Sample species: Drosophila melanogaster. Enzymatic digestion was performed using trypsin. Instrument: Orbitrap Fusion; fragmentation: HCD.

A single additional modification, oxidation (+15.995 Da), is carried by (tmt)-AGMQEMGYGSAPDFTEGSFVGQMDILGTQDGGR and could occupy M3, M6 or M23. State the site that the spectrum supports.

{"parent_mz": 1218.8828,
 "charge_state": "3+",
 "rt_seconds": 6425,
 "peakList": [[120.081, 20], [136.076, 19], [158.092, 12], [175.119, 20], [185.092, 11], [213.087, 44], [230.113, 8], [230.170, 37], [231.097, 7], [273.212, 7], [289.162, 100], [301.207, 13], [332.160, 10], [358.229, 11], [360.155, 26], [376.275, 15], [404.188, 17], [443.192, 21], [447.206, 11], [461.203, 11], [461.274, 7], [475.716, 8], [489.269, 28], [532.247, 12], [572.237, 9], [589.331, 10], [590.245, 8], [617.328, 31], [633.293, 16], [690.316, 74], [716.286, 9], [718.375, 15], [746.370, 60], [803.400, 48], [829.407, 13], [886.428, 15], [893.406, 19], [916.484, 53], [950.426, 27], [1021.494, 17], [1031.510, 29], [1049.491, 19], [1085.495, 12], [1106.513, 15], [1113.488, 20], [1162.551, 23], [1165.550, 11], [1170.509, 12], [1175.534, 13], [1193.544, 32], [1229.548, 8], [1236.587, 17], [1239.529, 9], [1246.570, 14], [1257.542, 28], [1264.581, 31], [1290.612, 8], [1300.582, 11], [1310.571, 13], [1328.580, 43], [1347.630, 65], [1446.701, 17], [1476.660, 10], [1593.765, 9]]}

The modified site is M6, giving (tmt)-AGMQEM(ox)GYGSAPDFTEGSFVGQMDILGTQDGGR. A fit to b3 at 489.269, b4 at 617.328 and b5 at 746.370 is obtained with M6 and not with M3. b10 at 1257.542, b11 at 1328.580 and y13 at 1347.630 will fit M6 but will not fit M23.

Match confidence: 0.99
Fragment matches: 289.162 is y3 | 690.316 is y7 | 1347.630 is y13 | 746.370 is b5 | 916.484 is y9 | 803.400 is y8 | 213.087 is internal PD | 1328.580 is b11 | 230.170 is whole tag | 1193.544 is b10-64 | 617.328 is b4 | 1264.581 is b11-64 | 1031.510 is y10 | 489.269 is b3 | 1257.542 is b10 | 950.426 is b7 | 360.155 is internal PDF | 1162.551 is y11 | 1113.488 is b8 | 175.119 is y1 | 120.081 is F immonium | 893.406 is b6 | 136.076 is Y immonium | 1049.491 is b8-64 | 1446.701 is y14 | 404.188 is y4 | 633.293 is y6 | 718.375 is a5 | 886.428 is b7-64 | 1106.513 is b9-64 | 829.407 is b6-64 | 1310.571 is b11-18 | 301.207 is b1 | 1085.495 is a8 | 1170.509 is b9 | 532.247 is y5 | 158.092 is y1-17 | 1300.582 is a11 | 185.092 is internal PD-28 | 461.203 is internal PDFT | 358.229 is b2 | 589.331 is a4 | 1476.660 is b13-64 | 1239.529 is b10-18 | 1593.765 is y15 | 230.113 is internal TQ | 590.245 is internal PDFTE | 1229.548 is a10 | 1290.612 is y12 | 273.212 is a1 | 461.274 is a3 | 231.097 is internal TE